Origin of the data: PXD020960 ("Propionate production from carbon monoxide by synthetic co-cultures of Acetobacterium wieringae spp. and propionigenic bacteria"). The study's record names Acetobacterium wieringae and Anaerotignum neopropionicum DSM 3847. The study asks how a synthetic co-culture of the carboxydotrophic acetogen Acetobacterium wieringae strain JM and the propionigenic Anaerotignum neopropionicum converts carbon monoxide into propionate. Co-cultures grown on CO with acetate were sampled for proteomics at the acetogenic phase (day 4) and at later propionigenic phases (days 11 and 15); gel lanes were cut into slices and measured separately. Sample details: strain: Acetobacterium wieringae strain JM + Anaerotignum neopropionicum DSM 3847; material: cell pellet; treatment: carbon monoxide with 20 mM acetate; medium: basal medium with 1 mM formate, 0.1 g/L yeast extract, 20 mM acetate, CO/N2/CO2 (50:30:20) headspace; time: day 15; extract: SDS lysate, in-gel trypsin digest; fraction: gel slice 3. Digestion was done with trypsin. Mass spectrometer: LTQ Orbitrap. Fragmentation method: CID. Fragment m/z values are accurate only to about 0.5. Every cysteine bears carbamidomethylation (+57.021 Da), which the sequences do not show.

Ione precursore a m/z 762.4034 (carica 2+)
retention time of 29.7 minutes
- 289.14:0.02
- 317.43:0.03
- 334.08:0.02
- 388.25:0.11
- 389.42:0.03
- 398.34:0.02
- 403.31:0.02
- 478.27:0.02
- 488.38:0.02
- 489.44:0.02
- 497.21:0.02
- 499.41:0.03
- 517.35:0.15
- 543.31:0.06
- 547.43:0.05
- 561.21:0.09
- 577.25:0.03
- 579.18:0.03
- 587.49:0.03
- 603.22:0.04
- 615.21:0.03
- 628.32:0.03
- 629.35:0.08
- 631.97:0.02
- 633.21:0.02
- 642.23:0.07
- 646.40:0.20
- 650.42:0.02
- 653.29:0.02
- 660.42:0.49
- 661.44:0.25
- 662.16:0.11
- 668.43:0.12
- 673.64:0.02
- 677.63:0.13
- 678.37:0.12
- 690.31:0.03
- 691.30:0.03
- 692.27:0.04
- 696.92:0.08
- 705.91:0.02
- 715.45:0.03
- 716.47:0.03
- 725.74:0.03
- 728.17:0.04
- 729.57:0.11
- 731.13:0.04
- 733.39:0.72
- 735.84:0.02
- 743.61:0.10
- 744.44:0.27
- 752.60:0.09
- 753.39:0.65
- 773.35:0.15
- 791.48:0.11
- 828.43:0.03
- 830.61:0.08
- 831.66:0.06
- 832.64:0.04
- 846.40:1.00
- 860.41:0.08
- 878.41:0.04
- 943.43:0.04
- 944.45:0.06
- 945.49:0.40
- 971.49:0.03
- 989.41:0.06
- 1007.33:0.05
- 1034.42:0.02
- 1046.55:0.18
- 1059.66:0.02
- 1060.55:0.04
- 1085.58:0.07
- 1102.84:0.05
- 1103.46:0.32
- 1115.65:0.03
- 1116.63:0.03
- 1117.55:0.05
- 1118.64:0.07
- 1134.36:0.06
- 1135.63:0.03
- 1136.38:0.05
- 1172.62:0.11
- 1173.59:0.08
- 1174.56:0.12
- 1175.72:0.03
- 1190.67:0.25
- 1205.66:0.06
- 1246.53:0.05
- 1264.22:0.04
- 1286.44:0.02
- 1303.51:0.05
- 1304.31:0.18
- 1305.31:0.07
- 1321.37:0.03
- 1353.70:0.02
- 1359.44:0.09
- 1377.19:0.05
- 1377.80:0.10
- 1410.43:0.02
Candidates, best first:
1) IGYSGTVLSEEQIK, 0.99
Calculated monoisotopic mass: 1522.7879 Da | Mass error: +2.9 ppm | Share of listed intensity explained: 65% | Protein's organism: Anaerotignum neopropionicum | Order taken from the database: I1-G2, Q12-I13
Fragment ions:
* 388.25 = y3+
* 389.42 = y3+ M+1
* 403.31 = b4-H2O+
* 478.27 = b5+
* 517.35 = y4+
* 561.21 = b6-H2O+
* 628.32 = y5-H2O+
* 629.35 = y5-NH3+
* 646.40 = y5+
* 660.42 = b7-H2O+
* 661.44 = b7-H2O+ M+1
* 668.43 = y12-H2O++
* 677.63 = y12++
* 678.37 = b7+
* 715.45 = y6-H2O+
* 733.39 = y6+
* 753.39 = p-H2O++
* 773.35 = b8-H2O+
* 791.48 = b8+
* 828.43 = y7-H2O+
* 846.40 = y7+
* 860.41 = b9-H2O+
* 878.41 = b9+
* 945.49 = y8+
* 1046.55 = y9+
* 1085.58 = y10-H2O+
* 1103.46 = y10+
* 1118.64 = b11-H2O+
* 1172.62 = y11-H2O+
* 1190.67 = y11+
* 1246.53 = b12-H2O+
* 1353.70 = y12+
* 1377.80 = b13+